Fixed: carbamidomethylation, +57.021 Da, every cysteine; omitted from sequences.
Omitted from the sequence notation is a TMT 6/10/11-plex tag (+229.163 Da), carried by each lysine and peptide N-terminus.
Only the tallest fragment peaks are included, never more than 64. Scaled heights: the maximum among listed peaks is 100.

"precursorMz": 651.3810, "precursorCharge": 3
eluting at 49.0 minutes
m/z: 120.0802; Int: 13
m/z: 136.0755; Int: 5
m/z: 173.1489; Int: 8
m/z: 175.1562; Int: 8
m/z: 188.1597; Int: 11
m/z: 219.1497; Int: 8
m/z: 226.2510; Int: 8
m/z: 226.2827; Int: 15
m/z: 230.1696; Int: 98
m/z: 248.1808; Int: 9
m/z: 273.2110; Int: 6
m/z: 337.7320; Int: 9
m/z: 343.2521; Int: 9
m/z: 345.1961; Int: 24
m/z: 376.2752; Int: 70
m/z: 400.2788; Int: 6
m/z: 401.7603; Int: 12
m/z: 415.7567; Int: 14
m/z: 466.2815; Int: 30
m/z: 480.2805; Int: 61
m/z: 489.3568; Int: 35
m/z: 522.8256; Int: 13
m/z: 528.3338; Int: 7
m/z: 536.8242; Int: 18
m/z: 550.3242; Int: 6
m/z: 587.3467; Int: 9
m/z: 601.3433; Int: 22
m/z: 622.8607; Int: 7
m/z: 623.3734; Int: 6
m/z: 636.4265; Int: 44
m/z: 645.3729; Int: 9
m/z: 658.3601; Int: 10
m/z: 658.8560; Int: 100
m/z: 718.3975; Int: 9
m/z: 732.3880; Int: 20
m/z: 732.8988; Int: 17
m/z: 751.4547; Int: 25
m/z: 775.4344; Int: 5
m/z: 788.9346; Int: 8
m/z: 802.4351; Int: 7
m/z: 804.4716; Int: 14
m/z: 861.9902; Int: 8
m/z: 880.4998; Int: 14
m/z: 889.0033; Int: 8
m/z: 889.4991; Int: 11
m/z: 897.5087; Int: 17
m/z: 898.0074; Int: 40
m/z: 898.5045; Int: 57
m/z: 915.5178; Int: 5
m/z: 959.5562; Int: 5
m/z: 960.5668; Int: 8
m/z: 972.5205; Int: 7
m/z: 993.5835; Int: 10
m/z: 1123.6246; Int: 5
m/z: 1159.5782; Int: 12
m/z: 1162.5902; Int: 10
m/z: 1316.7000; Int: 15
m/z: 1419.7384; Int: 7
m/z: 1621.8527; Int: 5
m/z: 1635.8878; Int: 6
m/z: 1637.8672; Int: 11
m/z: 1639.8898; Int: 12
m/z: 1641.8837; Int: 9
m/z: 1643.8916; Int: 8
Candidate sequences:
  DKQELEDFIK (99%)
Mods: only the fixed ones
Elemental formula: C80[13C]12H149N16[15N]3O26
Error: -1.2 ppm
Backbone bonds with an ion: 8 of 9
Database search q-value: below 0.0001
Protein match: Rab GTPase-binding effector protein 1 (RABEP1, Q15276)
Stretches of unproven order: K2-Q3
Fragment assignments:
m/z: 120.0802; Int: 13 immonium F
m/z: 136.0755; Int: 5 ?
m/z: 173.1489; Int: 8 ?
m/z: 175.1562; Int: 8 ?
m/z: 188.1597; Int: 11 ?
m/z: 219.1497; Int: 8 ?
m/z: 226.2510; Int: 8 ?
m/z: 226.2827; Int: 15 ?
m/z: 230.1696; Int: 98 intact tag
m/z: 248.1808; Int: 9 ?
m/z: 273.2110; Int: 6 ?
m/z: 337.7320; Int: 9 ?
m/z: 343.2521; Int: 9 ?
m/z: 345.1961; Int: 24 b1
m/z: 376.2752; Int: 70 y1
m/z: 400.2788; Int: 6 ?
m/z: 401.7603; Int: 12 ?
m/z: 415.7567; Int: 14 b3(2+)
m/z: 466.2815; Int: 30 ?
m/z: 480.2805; Int: 61 b4(2+)
m/z: 489.3568; Int: 35 y2
m/z: 522.8256; Int: 13 ?
m/z: 528.3338; Int: 7 ?
m/z: 536.8242; Int: 18 b5(2+)
m/z: 550.3242; Int: 6 ?
m/z: 587.3467; Int: 9 ?
m/z: 601.3433; Int: 22 b6(2+)
m/z: 622.8607; Int: 7 ?
m/z: 623.3734; Int: 6 ?
m/z: 636.4265; Int: 44 y3
m/z: 645.3729; Int: 9 precursor-H2O(3+)
m/z: 658.3601; Int: 10 ?
m/z: 658.8560; Int: 100 b7(2+)
m/z: 718.3975; Int: 9 ?
m/z: 732.3880; Int: 20 b8(2+)
m/z: 732.8988; Int: 17 ?
m/z: 751.4547; Int: 25 y4
m/z: 775.4344; Int: 5 ?
m/z: 788.9346; Int: 8 b9(2+)
m/z: 802.4351; Int: 7 ?
m/z: 804.4716; Int: 14 y9(2+)
m/z: 861.9902; Int: 8 ?
m/z: 880.4998; Int: 14 y5
m/z: 889.0033; Int: 8 ?
m/z: 889.4991; Int: 11 ?
m/z: 897.5087; Int: 17 ?
m/z: 898.0074; Int: 40 ?
m/z: 898.5045; Int: 57 ?
m/z: 915.5178; Int: 5 ?
m/z: 959.5562; Int: 5 b4
m/z: 960.5668; Int: 8 ?
m/z: 972.5205; Int: 7 ?
m/z: 993.5835; Int: 10 y6
m/z: 1123.6246; Int: 5 ?
m/z: 1159.5782; Int: 12 ?
m/z: 1162.5902; Int: 10 ?
m/z: 1316.7000; Int: 15 b7
m/z: 1419.7384; Int: 7 ?
m/z: 1621.8527; Int: 5 ?
m/z: 1635.8878; Int: 6 ?
m/z: 1637.8672; Int: 11 ?
m/z: 1639.8898; Int: 12 ?
m/z: 1641.8837; Int: 9 ?
m/z: 1643.8916; Int: 8 ?

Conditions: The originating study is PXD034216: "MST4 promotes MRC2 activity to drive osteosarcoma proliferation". The sample was sourced from Homo sapiens. Sample details: strain: SaOS-2; material: osteosarcoma cells; tmt mix: MST4 overexpression and empty vector control, three replicates each. Enzyme used for proteolysis: trypsin. Setup: Orbitrap Fusion, HCD.